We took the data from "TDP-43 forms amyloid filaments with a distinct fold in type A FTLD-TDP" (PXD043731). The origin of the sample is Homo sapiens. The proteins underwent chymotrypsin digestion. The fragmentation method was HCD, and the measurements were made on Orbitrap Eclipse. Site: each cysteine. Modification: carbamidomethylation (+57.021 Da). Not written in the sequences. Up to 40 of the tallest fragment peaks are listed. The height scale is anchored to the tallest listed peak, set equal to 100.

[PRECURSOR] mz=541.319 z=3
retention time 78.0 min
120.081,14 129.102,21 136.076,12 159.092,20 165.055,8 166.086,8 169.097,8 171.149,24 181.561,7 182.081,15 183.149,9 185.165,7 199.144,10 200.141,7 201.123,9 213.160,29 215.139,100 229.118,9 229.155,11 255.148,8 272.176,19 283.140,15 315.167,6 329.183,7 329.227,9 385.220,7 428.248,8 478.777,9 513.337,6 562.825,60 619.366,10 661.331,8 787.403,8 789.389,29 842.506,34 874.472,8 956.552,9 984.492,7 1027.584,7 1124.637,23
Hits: {"VVWLPANPTEKIVR": "fairly confident"}
Modified residues: none
Monoisotopic mass: 1620.9352 Da
Bonds covered: 6 of 13
Species: Homo sapiens
Specificity: one end was not made by the enzyme
Order taken from the database: P8-R14
Peaks accounted for:
842.506,y7
956.552,y8
478.777,y8^2
1027.584,y9
1124.637,y10
562.825,y10^2
619.366,y11^2
199.144,b2
385.220,b3
171.149,a2
283.140,internal PAN
159.092,immonium W